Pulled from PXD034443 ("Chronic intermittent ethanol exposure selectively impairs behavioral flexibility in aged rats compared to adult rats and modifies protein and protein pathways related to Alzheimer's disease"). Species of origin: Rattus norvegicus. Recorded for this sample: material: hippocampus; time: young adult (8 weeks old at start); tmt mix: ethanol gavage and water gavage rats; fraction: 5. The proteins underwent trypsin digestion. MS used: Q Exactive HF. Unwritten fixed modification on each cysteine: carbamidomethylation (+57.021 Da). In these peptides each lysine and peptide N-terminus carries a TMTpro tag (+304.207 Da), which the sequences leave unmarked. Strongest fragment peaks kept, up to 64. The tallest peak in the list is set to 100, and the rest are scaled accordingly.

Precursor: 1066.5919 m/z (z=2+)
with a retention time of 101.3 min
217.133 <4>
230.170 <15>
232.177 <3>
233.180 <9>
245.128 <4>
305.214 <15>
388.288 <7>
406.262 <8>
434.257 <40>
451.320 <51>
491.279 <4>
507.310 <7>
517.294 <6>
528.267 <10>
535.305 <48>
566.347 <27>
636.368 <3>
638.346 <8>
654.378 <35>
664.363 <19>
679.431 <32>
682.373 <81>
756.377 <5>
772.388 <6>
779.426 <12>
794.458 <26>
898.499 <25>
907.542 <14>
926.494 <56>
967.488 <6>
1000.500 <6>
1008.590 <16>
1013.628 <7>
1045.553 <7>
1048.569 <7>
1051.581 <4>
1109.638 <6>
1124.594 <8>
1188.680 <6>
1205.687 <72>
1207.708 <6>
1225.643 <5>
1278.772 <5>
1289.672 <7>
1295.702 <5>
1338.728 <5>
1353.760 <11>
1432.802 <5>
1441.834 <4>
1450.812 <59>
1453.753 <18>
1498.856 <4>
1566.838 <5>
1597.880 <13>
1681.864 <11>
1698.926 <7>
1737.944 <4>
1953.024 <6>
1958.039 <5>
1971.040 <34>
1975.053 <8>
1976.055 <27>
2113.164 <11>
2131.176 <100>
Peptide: ETFPFPTTLDIDK [99%]
PTMs: only the fixed ones
Chemical formula: C87[13C]14H156N16[15N]4O29
Theoretical neutral mass: 2131.1698 Da
Explained intensity: 64%
Backbone bonds with an ion: 12 of 12
Order not shown by the fragments: none
Annotated peaks: 682.37 b3+, 1450.81 y10+, 926.49 b5+, 451.32 y1+, 535.31 b2+, 434.26 b1+, 654.38 a3+, 679.43 y3+, 566.35 y2+, 794.46 y4+, 898.50 a5+, 664.36 b3-H2O+, 1453.75 b10+, 1008.59 y6+, 305.21 intact tag, 907.54 y5+, 1597.88 y11+, 779.43 b4+, 1681.86 b12+, 1353.76 y9+, 528.27 internal PTTLD, 406.26 a1+, 1124.59 b7+, 1698.93 y12+, 507.31 a2+, 517.29 b2-H2O+, 1188.68 y8-H2O+, 1109.64 y7+, 1432.80 y10-H2O+, 1225.64 b8+, 1566.84 b11+, 1338.73 b9+, 217.13 internal FP-CO, 245.13 internal FP